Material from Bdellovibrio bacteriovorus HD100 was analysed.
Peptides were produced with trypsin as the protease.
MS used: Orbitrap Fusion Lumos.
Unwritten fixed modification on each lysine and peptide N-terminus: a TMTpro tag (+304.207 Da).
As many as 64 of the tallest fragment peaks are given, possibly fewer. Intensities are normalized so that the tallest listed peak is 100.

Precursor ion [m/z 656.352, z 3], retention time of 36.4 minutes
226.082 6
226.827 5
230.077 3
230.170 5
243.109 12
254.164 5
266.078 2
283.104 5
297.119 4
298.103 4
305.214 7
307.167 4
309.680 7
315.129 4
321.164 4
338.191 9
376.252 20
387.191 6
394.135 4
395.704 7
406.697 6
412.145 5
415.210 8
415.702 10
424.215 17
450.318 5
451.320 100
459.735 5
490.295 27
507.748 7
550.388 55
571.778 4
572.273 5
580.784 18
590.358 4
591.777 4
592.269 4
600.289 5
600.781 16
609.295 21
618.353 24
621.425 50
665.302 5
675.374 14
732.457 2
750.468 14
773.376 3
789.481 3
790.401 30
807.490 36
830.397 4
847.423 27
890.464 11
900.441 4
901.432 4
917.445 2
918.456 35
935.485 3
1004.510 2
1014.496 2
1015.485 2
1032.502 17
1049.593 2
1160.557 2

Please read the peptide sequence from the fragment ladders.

At charge 3+, a precursor m/z of 656.352 gives a neutral mass of 1966.034 Da.

With water plus a proton (19.018) as the starting point, the y ladder from the C-terminus reads:
y1 451.320: +432.302 = K(+304.21)
y2 550.388: +99.068 = V
y3 621.425: +71.037 = A
y4 750.468: +129.043 = E
y5 807.490: +57.022 = G
y7 1049.593: +242.103 = possibly N + Q (order not shown)
From the final y ion to the full peptide (MH+): 917.45 = a gap (residues unknown)

b series, reading in from the N-terminus, initial value a proton (1.007):
b1 376.252: +375.245 = A with the terminal +304.21
b2 490.295: +114.043 = N
b3 618.353: +128.058 = Q
b4 675.374: +57.021 = G
b5 790.401: +115.027 = D
b6 847.423: +57.022 = G
b7 918.456: +71.033 = A
b8 1032.502: +114.046 = N
b9 1160.557: +128.055 = Q

Peptide match ANQGDGANQGEAVK; calc. mass 1966.037 Da.

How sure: 99%
Assignments:
ion	m/z
internal-GDG	230.077
internal-NQ	243.109
internal-QGE-H2O	297.119
cleaved tag	305.214
internal-QGE	315.129
b1	376.252
y1	451.320
b2	490.295
y2	550.388
a3	590.358
b3	618.353
y3	621.425
b4	675.374
y4-H2O	732.457
y4	750.468
b5-NH3	773.376
y5-H2O	789.481
b5	790.401
y5	807.490
b6-NH3	830.397
b6	847.423
a7	890.464
b7-H2O	900.441
b7-NH3	901.432
b7	918.456
a8	1004.510
b8-H2O	1014.496
b8-NH3	1015.485
b8	1032.502
y7	1049.593
b9	1160.557